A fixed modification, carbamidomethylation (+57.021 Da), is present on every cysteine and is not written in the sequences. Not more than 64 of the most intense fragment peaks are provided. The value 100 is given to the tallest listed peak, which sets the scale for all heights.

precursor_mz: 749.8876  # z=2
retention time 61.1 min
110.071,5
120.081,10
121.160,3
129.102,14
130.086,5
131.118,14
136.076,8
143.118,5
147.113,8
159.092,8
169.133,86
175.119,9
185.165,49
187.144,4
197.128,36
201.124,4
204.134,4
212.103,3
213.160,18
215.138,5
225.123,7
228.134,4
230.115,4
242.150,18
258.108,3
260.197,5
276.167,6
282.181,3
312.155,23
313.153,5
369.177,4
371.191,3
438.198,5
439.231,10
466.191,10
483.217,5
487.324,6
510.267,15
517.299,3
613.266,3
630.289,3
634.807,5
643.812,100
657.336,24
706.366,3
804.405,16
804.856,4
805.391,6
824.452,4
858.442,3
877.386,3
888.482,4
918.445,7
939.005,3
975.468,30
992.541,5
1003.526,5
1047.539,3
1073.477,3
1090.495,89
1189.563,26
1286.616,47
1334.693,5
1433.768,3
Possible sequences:
* VIPVDGNFFAYTR 0.99
Molecular formula: C71H103N17O19; Calculated monoisotopic mass: 1497.7616 Da; Cleavages seen: 11 of 12; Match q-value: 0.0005; Source protein: Aldehyde dehydrogenase domain-containing protein (PSYICH_LOCUS13987, A0A9P0GJC4); Position in protein: 156-168; Observed mass: 1497.761 Da; Stretches of unproven order: V1-I2
Ion assignments: Imm-F 120.08, Imm-Y 136.08, internal-PV-CO 169.13, y(1) 175.12, a(2) 185.17, internal-PV 197.13, b(2) 213.16, y(2) 276.17, internal-PVD 312.16, internal-PVDG 369.18, y(3) 439.23, internal-PVDGN 483.22, y(4) 510.27, internal-PVDGNF 630.29, y(11)-H2O^2 634.81, y(11)^2 643.81, y(5) 657.34, y(6) 804.41, y(7) 918.45, y(8) 975.47, y(9)-NH3 1073.48, y(9) 1090.50, y(10) 1189.56, y(11) 1286.62

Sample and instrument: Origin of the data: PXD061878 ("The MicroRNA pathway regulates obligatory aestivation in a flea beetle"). The sample was prepared from Psylliodes chrysocephalus. Recorded for this sample: material: whole body, adult females (pool of 4). The enzyme used for digestion was trypsin. Fragmentation: HCD; instrument: Q Exactive.